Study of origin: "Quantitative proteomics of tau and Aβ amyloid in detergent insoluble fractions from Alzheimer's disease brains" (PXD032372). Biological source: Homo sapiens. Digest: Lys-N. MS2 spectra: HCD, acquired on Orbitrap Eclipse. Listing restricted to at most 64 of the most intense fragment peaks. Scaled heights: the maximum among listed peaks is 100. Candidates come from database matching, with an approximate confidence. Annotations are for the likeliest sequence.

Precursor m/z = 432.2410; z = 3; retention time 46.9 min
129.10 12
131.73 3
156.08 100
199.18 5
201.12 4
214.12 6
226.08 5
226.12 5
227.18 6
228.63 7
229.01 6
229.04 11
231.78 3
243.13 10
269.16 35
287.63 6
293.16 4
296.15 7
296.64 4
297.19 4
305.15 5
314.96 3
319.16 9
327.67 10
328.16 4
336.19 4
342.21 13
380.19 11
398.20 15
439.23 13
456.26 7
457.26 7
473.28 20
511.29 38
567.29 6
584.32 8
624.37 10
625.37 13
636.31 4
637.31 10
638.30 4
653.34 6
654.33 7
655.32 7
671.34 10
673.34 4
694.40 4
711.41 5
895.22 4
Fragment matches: y_1 +H (156.08); y_2 +L (269.16); y_3 +E (398.20); y_4 +L (511.29); y_5 +L (624.37); y_6 +S (711.41); b_3 +KNV (342.21); b_4 +N (456.26); b_4^2+ (228.63); b_5 +Q (584.32); b_6 +S (671.34); y_3-H2O (380.19); b_2-NH3 (226.12); b_4-NH3 (439.23); b_5-NH3 (567.29); b_6-H2O (653.34); int. LL-CO (199.18); int. SL (201.12); int. NV (214.12); int. LL (227.18); int. LE (243.13); int. NVN (328.16)
Proposed peptide: KNVNQSLLELH [near certain]
PTMs: none; Formula: C56H95N17O18; Precursor error: -2.3 ppm; Share of listed intensity explained: 64%; Bond coverage: 8 of 10; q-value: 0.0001; Order taken from the database: K1-V3